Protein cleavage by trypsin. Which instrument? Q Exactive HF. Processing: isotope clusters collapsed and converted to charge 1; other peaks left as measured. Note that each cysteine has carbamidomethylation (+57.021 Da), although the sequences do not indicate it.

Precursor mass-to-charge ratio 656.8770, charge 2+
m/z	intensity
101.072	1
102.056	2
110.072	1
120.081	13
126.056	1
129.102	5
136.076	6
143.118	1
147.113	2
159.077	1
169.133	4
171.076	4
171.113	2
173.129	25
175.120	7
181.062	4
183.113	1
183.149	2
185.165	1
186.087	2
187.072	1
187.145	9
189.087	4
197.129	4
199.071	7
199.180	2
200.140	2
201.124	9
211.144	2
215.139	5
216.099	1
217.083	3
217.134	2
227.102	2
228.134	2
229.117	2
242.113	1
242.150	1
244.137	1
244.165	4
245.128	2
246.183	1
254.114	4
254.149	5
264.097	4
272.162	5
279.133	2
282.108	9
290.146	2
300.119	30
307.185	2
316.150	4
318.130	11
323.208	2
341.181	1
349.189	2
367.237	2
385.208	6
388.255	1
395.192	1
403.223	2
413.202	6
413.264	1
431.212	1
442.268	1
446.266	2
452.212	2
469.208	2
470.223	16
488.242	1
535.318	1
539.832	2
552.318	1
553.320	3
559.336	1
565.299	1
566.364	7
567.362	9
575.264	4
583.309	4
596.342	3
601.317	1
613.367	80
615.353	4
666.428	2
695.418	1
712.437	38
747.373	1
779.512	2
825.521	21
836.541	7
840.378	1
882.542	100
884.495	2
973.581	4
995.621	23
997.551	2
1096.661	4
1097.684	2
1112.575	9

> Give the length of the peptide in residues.
The peptide is 12 residues long.

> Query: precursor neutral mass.
1311.739 Da, i.e. (m/z − 1.00728) × 2.

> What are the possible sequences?
ESTLGLVPLLS[+27.9949]R
Confidence: fairly confident

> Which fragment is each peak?
y1 at 175.120, y2 at 290.146, y5 at 613.367, y6 at 712.437, y7 at 825.521, y7(2+) at 413.264, y8 at 882.542, y9 at 995.621, y10 at 1096.661, b2 at 217.083, b3 at 318.130, b4 at 431.212, b5 at 488.242, b6 at 601.317, y5-17 at 596.342, y6-17 at 695.418, y10-18(2+) at 539.832, b2-18 at 199.071, b3-18 at 300.119, b4-18 at 413.202, b5-18 at 470.223, b6-18 at 583.309, a1 at 102.056, a2 at 189.087, internal LG-28 at 143.118, internal VP-28 at 169.133, internal LG at 171.113, internal PL-28 at 183.149, internal TL-28 at 187.145, internal VP at 197.129, internal LS[+27.9949]-28 at 201.124, internal PL at 211.144, internal TL at 215.139, internal LS[+27.9949] at 229.117, internal TLG-18 at 254.149, internal TLG at 272.162, internal GLVP at 367.237

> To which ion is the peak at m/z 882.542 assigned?
The peak at m/z 882.542 comes from y8, that is, the last 8 residues (GLVPLLSR), charge 1+.

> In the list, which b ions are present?
b2, b3, b4, b5 and b6.

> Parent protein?
GB1/RHD3-type G domain-containing protein (SEY1, A0A8S8ZF01), residues 647 to 658.

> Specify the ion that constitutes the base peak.
Identity of m/z 882.542: y8 - the last 8 residues (GLVPLLSR), charge 1+.